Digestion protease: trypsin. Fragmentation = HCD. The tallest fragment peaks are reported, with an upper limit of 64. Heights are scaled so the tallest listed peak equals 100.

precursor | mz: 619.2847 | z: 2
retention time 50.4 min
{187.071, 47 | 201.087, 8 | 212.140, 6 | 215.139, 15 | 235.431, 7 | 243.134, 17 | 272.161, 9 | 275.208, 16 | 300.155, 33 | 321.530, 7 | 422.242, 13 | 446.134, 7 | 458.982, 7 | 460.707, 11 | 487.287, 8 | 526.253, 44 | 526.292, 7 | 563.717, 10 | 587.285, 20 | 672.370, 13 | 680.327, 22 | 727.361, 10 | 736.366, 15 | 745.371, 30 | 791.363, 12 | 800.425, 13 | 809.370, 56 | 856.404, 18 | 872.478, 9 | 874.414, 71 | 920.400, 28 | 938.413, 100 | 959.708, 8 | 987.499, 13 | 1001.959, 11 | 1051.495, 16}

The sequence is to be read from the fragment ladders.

In neutral form, the 2+ precursor at m/z 619.2847 has a mass of 1236.555 Da.

With water plus a proton (19.018) as the starting point, the y ladder from the C-terminus reads:
y2 275.208: +256.190 = a mass that would fit K + K
y3 422.242: +147.034 = M(+15.99)
y5 680.327: +258.085 = a mass that would fit E + E
y6 809.370: +129.043 = E
y7 938.413: +129.043 = E
y8 1051.495: +113.082 = L/I
Delta (MH+ - last y): 186.07 = maybe W, or A + D, or E + G; order not shown

b ions, from the N-terminus, starting at a proton (1.007):
b ion 187.071: +186.064 = maybe W, or A + D, or E + G; order not shown
b ion 300.155: +113.084 = L/I

These steps get as far as [186.064]LEE[258.085]M(ox)[256.190], leaving the gaps open. Each L may be isoleucine.

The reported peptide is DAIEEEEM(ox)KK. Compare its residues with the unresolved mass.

- DA: calculated 186.064, observed 186.064
- EE: calculated 258.085, observed 258.085
- KK: calculated 256.190, observed 256.190
Calculated mass 1236.554 Da; observed 1236.555 Da.

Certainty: almost certain, 99%
Fragment annotation: {"b2": 187.071, "int(IE-CO)": 215.139, "int(IE)": 243.134, "a3": 272.161, "y2": 275.208, "b3": 300.155, "y3": 422.242, "y7-H2O++": 460.707, "y4-CH4SO": 487.287, "y8++": 526.253, "parent-CH4SO++": 587.285, "y5": 680.327, "y6-CH4SO": 745.371, "y6-H2O": 791.363, "y6": 809.370, "y7-CH4SO": 874.414, "y7-H2O": 920.400, "y7": 938.413, "y8-CH4SO": 987.499, "y8": 1051.495}